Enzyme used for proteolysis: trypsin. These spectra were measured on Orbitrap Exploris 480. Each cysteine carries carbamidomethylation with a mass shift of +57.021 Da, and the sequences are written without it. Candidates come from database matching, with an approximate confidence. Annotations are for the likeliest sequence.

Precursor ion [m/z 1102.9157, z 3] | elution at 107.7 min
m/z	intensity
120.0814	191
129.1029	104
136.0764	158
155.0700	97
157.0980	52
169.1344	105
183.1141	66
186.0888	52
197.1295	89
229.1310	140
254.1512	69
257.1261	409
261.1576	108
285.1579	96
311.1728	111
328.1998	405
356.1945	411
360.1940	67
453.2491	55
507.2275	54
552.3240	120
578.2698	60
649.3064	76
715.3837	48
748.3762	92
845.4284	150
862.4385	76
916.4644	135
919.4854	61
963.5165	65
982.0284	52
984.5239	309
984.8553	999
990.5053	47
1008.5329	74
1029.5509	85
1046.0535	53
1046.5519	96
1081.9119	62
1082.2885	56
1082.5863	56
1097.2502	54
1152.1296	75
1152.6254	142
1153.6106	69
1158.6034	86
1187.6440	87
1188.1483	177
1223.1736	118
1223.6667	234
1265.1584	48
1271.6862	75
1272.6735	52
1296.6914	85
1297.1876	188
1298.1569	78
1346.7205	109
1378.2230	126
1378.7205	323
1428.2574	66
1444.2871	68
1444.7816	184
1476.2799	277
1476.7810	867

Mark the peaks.
mz,ion
261.16,y2 +NK
845.43,y8
916.46,y9 +A
1029.55,y10 +L
1158.60,y11 +E
1271.69,y12 +L
1046.05,y19^2
1152.13,y21^2 +VL
1187.64,y22^2 +A
1223.17,y23^2 +A
1296.69,y24^2 +M[Oxidation]
1378.22,y25^2 +Y
1476.28,y27^2 +PV
157.10,b2 +VG
285.16,b4 +AG
356.19,b5 +A
453.25,b6 +P
552.32,b7 +V
715.38,b8 +Y
129.10,a2
328.20,a5
1097.25,precursor-NH3^3
186.09,internal GAG
257.13,internal NAA
360.19,internal PVY
578.27,internal PVYM[Oxidation]A
649.31,internal PVYM[Oxidation]AA
136.08,Imm-Y
1046.55,y19^2 M+1
1152.63,y21^2 M+1
1188.15,y22^2 M+1
1223.67,y23^2 M+1
1297.19,y24^2 M+1
1378.72,y25^2 M+1
1476.78,y27^2 M+1

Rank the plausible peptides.
- VGAGAPVYM[Oxidation]AAVLEYLTAEILELAGNAARDNK, confident

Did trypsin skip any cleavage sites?
The peptide has 1, after R29.

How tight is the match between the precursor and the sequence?
The theoretical m/z is 1102.9061, which gives an error of +8.7 ppm.

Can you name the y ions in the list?
y2, y8, y9, y10, y11, y12, y19, y21, y22, y23, y24, y25 and y27.

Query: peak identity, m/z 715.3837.
The ion observed at m/z 715.3837 is b8. It represents the first 8 residues (VGAGAPVY), charge 1+.